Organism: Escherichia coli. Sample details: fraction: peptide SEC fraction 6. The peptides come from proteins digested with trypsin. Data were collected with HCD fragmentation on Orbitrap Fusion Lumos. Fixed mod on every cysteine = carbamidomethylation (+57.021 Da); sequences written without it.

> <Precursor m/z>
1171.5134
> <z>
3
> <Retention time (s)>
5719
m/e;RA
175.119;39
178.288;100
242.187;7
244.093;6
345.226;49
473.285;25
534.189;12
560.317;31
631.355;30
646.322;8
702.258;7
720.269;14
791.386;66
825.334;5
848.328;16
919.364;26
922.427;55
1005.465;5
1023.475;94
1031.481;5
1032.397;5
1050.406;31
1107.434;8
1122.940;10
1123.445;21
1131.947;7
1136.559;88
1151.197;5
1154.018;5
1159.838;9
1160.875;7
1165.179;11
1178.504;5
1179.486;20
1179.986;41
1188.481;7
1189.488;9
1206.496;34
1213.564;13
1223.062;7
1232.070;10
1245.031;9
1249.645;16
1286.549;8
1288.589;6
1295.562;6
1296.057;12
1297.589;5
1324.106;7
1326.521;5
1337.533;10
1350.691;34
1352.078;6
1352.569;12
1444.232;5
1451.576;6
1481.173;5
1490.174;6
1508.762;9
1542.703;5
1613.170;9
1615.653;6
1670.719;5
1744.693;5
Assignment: GSMEEWQAMGVMNYEMESATLLTMCASQGLR as its M+1 isotope [0.70]; alternatively GSMEEWQAMGVMN[+0.9840]YEMESATLLTMCASQGLR [0.10]; alternatively something else [0.20]
Protein match: Uridine phosphorylase (udp, P12758)
Protein positions: 182-212
Taxon: Escherichia coli
Peak labels (top candidate):
y(1): 175.12
y(3): 345.23
y(4): 473.29
y(5): 560.32
y(6): 631.36
y(7): 791.39
y(8): 922.43
y(9): 1023.48
y(10): 1136.56
y(11): 1249.65
y(12): 1350.69
y(14): 1508.76
b(5): 534.19
b(6): 720.27
b(7): 848.33
b(8): 919.36
b(9): 1050.41
b(10): 1107.43
b(11): 1206.50
b(12): 1337.53
b(13): 1451.58
y(9)-H2O: 1005.47
y(22)-NH3(2+): 1223.06
y(26)-NH3(2+): 1481.17
b(6)-H2O: 702.26
b(9)-H2O: 1032.40
b(11)-H2O: 1188.48
a(11): 1178.50
parent-H2O(3+): 1165.18
b(11)-H2O iso1: 1189.49